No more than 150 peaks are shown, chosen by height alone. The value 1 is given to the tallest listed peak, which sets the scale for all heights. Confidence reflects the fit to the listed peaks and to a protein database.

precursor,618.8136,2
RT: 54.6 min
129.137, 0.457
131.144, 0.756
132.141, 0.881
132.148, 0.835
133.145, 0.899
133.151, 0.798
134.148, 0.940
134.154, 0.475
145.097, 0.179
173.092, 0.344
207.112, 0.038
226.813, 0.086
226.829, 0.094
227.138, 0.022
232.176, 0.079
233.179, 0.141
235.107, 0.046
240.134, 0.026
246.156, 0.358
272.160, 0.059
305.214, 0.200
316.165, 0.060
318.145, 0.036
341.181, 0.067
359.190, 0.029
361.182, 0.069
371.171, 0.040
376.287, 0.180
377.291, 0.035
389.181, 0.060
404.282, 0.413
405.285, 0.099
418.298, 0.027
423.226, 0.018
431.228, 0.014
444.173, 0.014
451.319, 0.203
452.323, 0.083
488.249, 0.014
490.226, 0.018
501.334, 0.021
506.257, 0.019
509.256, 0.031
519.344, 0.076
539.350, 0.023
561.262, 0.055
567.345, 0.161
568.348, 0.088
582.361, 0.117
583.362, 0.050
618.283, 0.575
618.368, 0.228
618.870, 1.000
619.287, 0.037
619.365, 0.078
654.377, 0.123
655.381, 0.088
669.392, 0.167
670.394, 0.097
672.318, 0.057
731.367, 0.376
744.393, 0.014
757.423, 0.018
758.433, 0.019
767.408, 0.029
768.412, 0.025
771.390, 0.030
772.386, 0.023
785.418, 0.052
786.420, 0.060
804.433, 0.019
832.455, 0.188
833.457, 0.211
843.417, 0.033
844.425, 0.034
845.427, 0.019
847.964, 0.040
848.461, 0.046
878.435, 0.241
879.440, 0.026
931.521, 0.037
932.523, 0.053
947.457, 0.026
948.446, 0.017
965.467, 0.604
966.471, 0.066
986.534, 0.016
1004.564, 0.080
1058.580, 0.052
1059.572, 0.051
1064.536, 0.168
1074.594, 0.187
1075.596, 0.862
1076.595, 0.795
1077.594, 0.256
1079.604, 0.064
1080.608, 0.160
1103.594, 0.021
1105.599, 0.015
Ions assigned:
- reporter, 129.137
- reporter, 131.144
- reporter, 132.141
- reporter, 132.148
- reporter, 133.145
- reporter, 133.151
- reporter, 134.148
- reporter, 134.154
- a(2), 145.097
- b(2), 173.092
- y(2), 246.156
- b(3), 272.160
- b(4)-H2O, 341.181
- b(4), 359.190
- y(3), 361.182
- b(5)-H2O, 488.249
- y(4), 490.226
- b(5), 506.257
- y(5), 561.262
- y(7), 731.367
- y(8), 878.435
- y(8) 13C, 879.440
- y(9)-H2O, 947.457
- y(9)-NH3, 948.446
- y(9), 965.467
- y(9) 13C, 966.471
- y(10), 1064.536
Candidate sequences:
- TAVSFLGAEDAR, 99%
PTMs: none | Elemental formula: C53H85N15O19 | Precursor mass error: -1.6 ppm | Bond coverage: 8 of 11 | Protein match: Citrate synthase (cit, Q6MK98) | Protein positions: 112-123 | Protein's organism: Bdellovibrio bacteriovorus

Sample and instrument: Digestion was done with trypsin. Data acquired on Orbitrap Fusion Lumos.